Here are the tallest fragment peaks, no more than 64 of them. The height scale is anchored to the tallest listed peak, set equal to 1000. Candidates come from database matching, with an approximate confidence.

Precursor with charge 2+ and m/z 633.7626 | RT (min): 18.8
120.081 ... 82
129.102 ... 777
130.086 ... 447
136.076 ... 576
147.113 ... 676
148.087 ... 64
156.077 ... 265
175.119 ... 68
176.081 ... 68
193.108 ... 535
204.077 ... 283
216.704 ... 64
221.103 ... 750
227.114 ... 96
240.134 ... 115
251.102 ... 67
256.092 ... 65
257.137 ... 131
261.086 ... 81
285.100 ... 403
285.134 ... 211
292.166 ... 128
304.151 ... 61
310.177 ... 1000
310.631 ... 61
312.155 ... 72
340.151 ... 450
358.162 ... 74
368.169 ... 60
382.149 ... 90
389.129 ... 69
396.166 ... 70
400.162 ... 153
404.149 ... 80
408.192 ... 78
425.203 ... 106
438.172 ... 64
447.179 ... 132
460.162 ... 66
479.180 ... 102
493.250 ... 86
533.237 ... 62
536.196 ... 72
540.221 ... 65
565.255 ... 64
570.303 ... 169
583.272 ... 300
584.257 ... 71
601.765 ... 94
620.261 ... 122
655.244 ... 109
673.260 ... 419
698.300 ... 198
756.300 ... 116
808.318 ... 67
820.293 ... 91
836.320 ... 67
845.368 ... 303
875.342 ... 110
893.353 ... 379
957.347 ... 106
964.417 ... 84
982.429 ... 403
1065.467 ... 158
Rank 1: HM(ox)HFDGTDYK - 0.99
PTMs: oxidation on M2
Chemical formula: C55H75N15O18S
Error: -2.3 ppm
Matched intensity: 61%
Bonds covered: 7 of 9
Source protein: Pro-epidermal growth factor (Egf, P01132)
Organism: Mus musculus
Precursor neutral mass: 1265.511 Da
Order not shown by the fragments: H1-M2, G6-T7
Annotated peaks:
- 120.081: immonium F
- 129.102: y1-H2O
- 130.086: y1-NH3
- 136.076: immonium Y
- 147.113: y1
- 221.103: b2-CH4SO
- 285.100: b2
- 292.166: y2-H2O
- 310.177: y2
- 358.162: b3-CH4SO
- 389.129: internal DGTD
- 400.162: internal HFD
- 404.149: b3-H2O
- 425.203: y3
- 479.180: b8++
- 583.272: y5
- 601.765: prec-CH4SO++
- 620.261: b5-CH4SO
- 698.300: y6
- 845.368: y7
- 893.353: b8-CH4SO
- 957.347: b8
- 964.417: y8-H2O
- 982.429: y8
- 1065.467: y9-CH4SO

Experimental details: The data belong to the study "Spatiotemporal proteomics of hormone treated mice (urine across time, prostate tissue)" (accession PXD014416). Origin (species): Mus musculus. Experimental condition: material: urine; treatment: untreated (before hormone pellet); time: 0 weeks. The enzyme used for digestion was trypsin. Mass spectrometer: Q Exactive. Fragmentation method: HCD.